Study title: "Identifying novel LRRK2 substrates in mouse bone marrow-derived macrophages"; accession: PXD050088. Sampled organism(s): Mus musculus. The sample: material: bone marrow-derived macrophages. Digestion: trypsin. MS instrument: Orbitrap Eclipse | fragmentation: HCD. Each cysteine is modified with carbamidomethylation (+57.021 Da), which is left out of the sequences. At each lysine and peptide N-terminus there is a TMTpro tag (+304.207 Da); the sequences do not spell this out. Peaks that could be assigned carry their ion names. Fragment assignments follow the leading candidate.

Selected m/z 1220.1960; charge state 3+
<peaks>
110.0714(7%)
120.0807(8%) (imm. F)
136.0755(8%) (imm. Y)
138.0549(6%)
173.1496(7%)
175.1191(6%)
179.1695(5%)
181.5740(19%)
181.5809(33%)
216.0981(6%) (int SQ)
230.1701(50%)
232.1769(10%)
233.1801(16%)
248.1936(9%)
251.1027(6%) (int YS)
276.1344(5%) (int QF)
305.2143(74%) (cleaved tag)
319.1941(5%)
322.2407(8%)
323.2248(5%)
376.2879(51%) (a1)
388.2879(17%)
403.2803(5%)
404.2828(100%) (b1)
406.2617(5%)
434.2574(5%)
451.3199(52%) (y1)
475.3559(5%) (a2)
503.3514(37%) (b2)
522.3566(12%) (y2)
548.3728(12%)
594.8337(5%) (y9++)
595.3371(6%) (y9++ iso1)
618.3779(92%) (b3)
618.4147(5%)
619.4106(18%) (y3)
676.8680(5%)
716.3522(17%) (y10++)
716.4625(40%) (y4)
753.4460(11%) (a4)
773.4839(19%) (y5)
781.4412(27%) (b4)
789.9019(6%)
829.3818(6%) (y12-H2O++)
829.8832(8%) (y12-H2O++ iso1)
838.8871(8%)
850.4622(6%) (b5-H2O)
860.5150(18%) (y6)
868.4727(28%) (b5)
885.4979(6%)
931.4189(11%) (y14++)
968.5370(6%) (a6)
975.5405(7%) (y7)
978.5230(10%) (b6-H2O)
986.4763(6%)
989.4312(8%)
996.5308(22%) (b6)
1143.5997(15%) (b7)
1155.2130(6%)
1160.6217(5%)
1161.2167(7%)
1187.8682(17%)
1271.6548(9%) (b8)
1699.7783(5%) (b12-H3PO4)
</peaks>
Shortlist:
#1 VVDYSQFQES[+79.9663]DDADEDY[+79.9663]GRDSGPPAK, probability 99%
Modified residues: phosphorylation on S10 and phosphorylation on Y17
Molecular formula: C138[13C]14H228N34[15N]4O62P2
Monoisotopic mass: 3657.5683 Da
Precursor mass error: -0.6 ppm
Explained intensity: 71%
Bond coverage: 18 of 25
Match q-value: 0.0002
Protein match: Nuclear ubiquitous casein and cyclin-dependent kinase substrate 1 (Nucks1, Q80XU3)